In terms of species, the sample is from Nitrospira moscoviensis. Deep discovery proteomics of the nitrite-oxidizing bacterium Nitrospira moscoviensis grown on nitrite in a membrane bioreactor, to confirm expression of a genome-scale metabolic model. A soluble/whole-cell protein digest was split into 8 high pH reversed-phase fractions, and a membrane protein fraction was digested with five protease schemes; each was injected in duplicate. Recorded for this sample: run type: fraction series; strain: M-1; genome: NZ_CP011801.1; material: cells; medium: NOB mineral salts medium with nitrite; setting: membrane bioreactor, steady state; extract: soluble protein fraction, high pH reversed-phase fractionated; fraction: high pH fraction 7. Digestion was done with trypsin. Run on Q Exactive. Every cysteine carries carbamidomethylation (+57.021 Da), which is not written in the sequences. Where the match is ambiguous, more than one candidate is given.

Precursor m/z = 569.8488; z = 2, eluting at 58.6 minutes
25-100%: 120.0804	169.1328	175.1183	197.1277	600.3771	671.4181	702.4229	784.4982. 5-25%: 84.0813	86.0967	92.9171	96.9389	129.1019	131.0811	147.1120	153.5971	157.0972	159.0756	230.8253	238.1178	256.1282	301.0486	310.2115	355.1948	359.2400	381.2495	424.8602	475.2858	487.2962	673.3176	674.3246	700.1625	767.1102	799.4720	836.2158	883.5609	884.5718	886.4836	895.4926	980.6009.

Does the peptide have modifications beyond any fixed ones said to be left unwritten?
The answer is no.

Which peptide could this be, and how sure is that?
ASPVLAIQALR
How sure: high, 99%
Could also be: none

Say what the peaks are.
y1+ (175.1183) | y3+ (359.2400) | y4+ (487.2962) | y5+ (600.3771) | y6+ (671.4181) | y7+ (784.4982) | y8+ (883.5609) | b2+ (159.0756) | b3+ (256.1282) | b4+ (355.1948) | b3-H2O+ (238.1178) | a2+ (131.0811) | int(PV-CO) (169.1328) | int(PV) (197.1277) | int(PVL) (310.2115) | int(PVLA) (381.2495) | Imm-L/I (86.0967) | y8+ isotope (884.5718)

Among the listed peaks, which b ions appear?
b2, b3 and b4.

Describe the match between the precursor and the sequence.
A theoretical m/z of 569.8508 puts the error at -3.5 ppm.

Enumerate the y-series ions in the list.
y1, y3, y4, y5, y6, y7 and y8.